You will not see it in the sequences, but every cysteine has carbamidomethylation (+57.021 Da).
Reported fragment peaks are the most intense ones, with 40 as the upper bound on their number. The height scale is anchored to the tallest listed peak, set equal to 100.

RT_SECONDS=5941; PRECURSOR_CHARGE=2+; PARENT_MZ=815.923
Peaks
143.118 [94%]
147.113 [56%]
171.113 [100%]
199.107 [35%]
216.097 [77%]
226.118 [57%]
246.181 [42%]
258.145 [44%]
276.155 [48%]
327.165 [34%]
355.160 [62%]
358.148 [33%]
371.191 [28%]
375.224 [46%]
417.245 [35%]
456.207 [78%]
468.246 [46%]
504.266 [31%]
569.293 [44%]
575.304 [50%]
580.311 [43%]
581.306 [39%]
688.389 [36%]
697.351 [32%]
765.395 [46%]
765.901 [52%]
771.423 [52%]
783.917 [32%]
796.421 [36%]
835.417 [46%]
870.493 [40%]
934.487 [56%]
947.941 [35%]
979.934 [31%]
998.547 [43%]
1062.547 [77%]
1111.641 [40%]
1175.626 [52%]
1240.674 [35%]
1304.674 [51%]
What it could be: {"TPQELQVM[+15.9949]IAEVEK": 0.99}
Modified residues: oxidation on M8; Backbone bonds with an ion: 13 of 13; Protein match: Protein translocase subunit SecD (secD, Q6MKZ2); Protein's organism: Bdellovibrio bacteriovorus
Peak assignments: [(171.11, "a2"), (456.21, "b4"), (1062.55, "y9"), (355.16, "int(PQE)"), (226.12, "int(PQ)"), (934.49, "y8"), (147.11, "y1"), (1175.63, "y10"), (771.42, "y7-64"), (765.90, "y13^2+ isotope"), (1304.67, "y11"), (575.30, "y5"), (276.16, "y2"), (375.22, "y3"), (765.40, "y13^2+"), (468.25, "int(PQEL)"), (835.42, "y7"), (569.29, "b5"), (258.15, "y2-18"), (998.55, "y9-64"), (870.49, "y8-64"), (688.39, "y6"), (796.42, "b7"), (199.11, "b2"), (1240.67, "y11-64"), (327.17, "b3"), (783.92, "prec-64^2+"), (697.35, "b6"), (504.27, "y4"), (371.19, "int(QEL)")]

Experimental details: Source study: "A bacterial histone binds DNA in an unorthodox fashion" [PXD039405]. Sample conditions: organism: Bdellovibrio bacteriovorus; material: cells; extract: whole cell extract; method: Q Exactive, HCD, 120 min gradient. Peptides were produced with trypsin as the protease. Acquired with HCD fragmentation.